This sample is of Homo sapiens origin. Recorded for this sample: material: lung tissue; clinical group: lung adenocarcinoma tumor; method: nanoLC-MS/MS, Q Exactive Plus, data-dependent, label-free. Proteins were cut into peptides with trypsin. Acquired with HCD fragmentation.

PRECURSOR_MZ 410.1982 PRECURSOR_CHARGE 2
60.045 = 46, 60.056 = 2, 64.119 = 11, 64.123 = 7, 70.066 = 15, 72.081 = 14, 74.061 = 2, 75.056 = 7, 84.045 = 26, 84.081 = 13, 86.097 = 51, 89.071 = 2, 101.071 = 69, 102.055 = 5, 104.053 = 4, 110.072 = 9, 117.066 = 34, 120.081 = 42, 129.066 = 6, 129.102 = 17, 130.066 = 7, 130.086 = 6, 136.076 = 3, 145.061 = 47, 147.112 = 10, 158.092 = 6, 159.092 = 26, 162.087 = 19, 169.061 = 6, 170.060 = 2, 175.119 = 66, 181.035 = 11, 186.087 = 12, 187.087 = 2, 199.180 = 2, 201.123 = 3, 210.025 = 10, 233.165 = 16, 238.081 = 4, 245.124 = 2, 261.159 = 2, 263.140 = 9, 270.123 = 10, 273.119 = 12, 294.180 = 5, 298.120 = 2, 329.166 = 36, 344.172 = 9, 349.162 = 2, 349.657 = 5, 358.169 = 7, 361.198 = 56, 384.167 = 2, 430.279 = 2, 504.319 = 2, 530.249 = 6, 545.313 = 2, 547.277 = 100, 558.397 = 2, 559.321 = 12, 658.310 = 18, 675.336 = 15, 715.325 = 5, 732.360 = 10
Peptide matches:
#1 SGQWWR	confident, 99%
Modifications: none
Share of listed intensity explained: 59%
Species: Homo sapiens
Peaks accounted for:
* 60.045 = a_1
* 84.045 = imm Q-NH3
* 101.071 = imm Q
* 117.066 = a_2
* 145.061 = b_2
* 158.092 = y_1-NH3
* 159.092 = imm W
* 175.119 = y_1
* 186.087 = internal GQ
* 245.124 = a_3
* 273.119 = b_3
* 344.172 = y_2-NH3
* 358.169 = y_5-NH3 2+
* 361.198 = y_2
* 530.249 = y_3-NH3
* 547.277 = y_3
* 658.310 = y_4-NH3
* 675.336 = y_4
* 715.325 = y_5-NH3
* 732.360 = y_5